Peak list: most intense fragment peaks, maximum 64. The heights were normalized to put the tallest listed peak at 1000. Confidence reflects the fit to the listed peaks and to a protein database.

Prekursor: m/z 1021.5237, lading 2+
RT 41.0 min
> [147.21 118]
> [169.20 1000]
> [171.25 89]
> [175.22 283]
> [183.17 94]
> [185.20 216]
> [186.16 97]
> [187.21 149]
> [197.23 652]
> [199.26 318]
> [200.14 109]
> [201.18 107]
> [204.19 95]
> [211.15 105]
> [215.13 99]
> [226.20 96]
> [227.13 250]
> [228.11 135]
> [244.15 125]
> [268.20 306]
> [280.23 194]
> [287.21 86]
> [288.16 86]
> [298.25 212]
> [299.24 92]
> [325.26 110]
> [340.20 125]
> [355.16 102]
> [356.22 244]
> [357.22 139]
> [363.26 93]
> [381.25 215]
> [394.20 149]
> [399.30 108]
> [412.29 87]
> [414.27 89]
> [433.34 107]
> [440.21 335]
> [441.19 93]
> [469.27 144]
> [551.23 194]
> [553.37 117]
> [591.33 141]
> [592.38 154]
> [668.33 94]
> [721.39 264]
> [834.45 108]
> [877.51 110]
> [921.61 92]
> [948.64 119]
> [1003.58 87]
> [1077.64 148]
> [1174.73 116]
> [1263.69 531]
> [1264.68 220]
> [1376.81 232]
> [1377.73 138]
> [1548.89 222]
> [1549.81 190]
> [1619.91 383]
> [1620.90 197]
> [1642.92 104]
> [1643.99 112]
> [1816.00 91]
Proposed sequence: LIPVAGDIGEENLGLSSSDR (prob. 0.99)
Modified residues: none; Calculated monoisotopic mass: 2041.0328 Da; Matched intensity: 34%; Cleavages seen: 11 of 19; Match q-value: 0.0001; Organism: Apis mellifera; Order not shown by the fragments: P3-V4, G6-D7, G9-E10, G14-L15, S16-D19
Identified fragments: 1263.69 = y12, 1619.91 = y16, 199.26 = a2, 175.22 = y1, 721.39 = y7, 227.13 = b2, 1376.81 = y13, 1548.89 = y15, 1264.68 = y12 13C, 1620.90 = y16 13C, 551.23 = y5, 1549.81 = y15 13C, 1077.64 = y10, 1377.73 = y13 13C, 948.64 = y9, 834.45 = y8, 1816.00 = y18

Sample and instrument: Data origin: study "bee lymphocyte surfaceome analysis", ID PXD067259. The biological material was derived from Apis mellifera. Sample details: material: hemocytes; extract: cell-surface tryptic shaving peptides. Digestion protease: trypsin. Spectra from Orbitrap Exploris 240, fragmentation method HCD. Low-resolution MS/MS; allow 0.5 m/z on fragment masses.